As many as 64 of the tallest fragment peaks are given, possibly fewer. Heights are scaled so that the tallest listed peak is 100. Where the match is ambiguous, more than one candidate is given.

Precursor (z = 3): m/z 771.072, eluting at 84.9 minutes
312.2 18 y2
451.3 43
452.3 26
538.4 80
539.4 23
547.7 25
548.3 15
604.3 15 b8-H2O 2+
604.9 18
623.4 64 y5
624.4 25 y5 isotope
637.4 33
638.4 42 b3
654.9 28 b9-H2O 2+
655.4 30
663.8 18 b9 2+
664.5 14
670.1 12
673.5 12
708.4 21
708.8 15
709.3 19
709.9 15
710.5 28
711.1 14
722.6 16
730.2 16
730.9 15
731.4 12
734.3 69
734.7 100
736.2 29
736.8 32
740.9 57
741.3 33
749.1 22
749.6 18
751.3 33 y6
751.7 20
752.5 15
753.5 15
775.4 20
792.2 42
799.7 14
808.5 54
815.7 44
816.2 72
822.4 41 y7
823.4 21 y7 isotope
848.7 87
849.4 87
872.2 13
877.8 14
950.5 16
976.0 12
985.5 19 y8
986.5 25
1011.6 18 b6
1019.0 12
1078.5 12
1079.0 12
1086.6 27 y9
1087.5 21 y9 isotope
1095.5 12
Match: [TMTpro]-EGFPLYTLTYAQPVDHR (0.99)
PTMs: a TMTpro tag on the N-terminus; Molecular formula: C101[13C]7H160N24[15N]2O30; Monoisotopic mass: 2310.1969 Da; Intensity explained: 21%; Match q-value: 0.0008; Organism: Streptomyces formicae; Precursor neutral mass: 2310.194 Da; Order taken from the database: E1-F3, P4-Y6, T7-L8, P13-D15, H16-R17

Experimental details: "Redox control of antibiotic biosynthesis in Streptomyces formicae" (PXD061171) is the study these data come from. The origin of the sample is Streptomyces formicae. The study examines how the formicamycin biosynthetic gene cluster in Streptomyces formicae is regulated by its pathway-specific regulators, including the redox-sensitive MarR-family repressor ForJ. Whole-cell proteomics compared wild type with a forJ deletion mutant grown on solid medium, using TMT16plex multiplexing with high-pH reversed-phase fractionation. Sample details: material: whole-cell biomass; medium: SFM agar; time: 5 days growth. Proteins were digested with trypsin. Instrument used: Orbitrap Eclipse. Fragmentation used: CID. Fragments were measured at unit resolution, so match them within 0.5 m/z.